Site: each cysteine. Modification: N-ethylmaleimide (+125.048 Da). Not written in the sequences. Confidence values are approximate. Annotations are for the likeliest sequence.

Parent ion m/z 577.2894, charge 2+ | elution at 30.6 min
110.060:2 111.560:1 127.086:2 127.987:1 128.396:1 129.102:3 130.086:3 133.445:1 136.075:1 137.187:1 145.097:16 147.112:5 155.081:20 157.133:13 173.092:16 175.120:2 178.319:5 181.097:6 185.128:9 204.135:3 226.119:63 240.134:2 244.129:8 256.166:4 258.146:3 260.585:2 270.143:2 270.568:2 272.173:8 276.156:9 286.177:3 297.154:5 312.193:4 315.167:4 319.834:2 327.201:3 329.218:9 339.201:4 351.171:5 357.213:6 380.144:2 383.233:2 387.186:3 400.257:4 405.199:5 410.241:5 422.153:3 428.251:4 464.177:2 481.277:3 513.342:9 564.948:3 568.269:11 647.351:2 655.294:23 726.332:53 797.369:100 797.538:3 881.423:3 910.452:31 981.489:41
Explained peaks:
y(1) +K: 147.112
y(2) +E: 276.156
y(3) +E: 405.199
y(5) +SY: 655.294
y(6) +A: 726.332
y(7) +A: 797.369
y(8) +L: 910.452
y(9) +A: 981.489
b(2) +AT: 173.092
b(3) +A: 244.129
b(4) +L: 357.213
b(5) +A: 428.251
y(1)-H2O: 129.102
y(1)-NH3: 130.086
y(2)-H2O: 258.146
y(3)-H2O: 387.186
b(2)-H2O: 155.081
b(3)-H2O: 226.119
b(4)-H2O: 339.201
b(5)-H2O: 410.241
b(6)-H2O: 481.277
a(2): 145.097
a(4): 329.218
a(5): 400.257
int(AL-CO): 157.133
int(AL): 185.128
int(ALA): 256.166
int(TAL): 286.177
int(ALAA): 327.201
int(SYE): 380.144
int(YEE): 422.153
Imm-Y: 136.075
ID: ATALAASYEEK, very strong
Modifications: none | Monoisotopic mass: 1152.5663 Da | Matched intensity: 83% | Bonds covered: 8 of 10 | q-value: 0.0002

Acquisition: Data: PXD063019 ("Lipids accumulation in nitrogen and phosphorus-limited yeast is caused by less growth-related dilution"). The study covers Yarrowia lipolytica and Rhodotorula toruloides. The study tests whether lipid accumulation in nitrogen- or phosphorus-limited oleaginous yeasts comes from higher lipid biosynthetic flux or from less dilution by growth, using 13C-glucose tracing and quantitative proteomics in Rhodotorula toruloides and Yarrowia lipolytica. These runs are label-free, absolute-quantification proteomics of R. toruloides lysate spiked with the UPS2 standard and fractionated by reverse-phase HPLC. Sample details: strain: IFO0880; material: cells; method: label-free data-dependent acquisition, Orbitrap Fusion Lumos. Proteins were subjected to digestion with trypsin. Fragmentation was done with HCD.